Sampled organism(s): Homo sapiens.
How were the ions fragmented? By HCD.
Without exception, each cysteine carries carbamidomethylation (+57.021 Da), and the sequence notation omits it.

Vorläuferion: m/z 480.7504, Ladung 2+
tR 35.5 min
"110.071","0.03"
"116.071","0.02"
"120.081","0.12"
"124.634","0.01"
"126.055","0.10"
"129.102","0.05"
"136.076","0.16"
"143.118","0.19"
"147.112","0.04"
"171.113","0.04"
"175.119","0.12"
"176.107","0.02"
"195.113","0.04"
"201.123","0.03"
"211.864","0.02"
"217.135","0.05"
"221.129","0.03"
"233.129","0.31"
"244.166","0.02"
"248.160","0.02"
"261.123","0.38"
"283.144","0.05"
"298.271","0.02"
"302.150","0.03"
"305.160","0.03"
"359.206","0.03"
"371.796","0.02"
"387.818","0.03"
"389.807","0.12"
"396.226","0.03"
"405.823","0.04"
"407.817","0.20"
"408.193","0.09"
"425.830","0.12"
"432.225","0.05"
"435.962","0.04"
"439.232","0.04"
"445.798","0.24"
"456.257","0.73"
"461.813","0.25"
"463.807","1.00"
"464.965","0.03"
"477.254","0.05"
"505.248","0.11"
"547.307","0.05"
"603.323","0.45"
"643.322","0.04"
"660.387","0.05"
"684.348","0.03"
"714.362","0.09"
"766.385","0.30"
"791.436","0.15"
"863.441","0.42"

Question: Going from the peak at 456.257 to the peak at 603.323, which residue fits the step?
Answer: Observed difference: 147.066. Matching residue: phenylalanine (F). Residue mass: 147.068.

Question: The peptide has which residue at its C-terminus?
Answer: Arginine (R).

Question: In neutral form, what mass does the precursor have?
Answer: 959.486 Da, from (m/z − 1.00728) × 2.

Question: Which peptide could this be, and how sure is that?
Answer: PPYFPPSR - 99%

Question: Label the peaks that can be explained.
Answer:
- 175.119: y1
- 359.206: y3
- 456.257: y4
- 603.323: y5
- 766.385: y6
- 863.441: y7
- 432.225: y7 2+
- 195.113: b2
- 505.248: b4
- 439.232: y4-NH3
- 408.193: int(PYF)
- 120.081: F immonium
- 136.076: Y immonium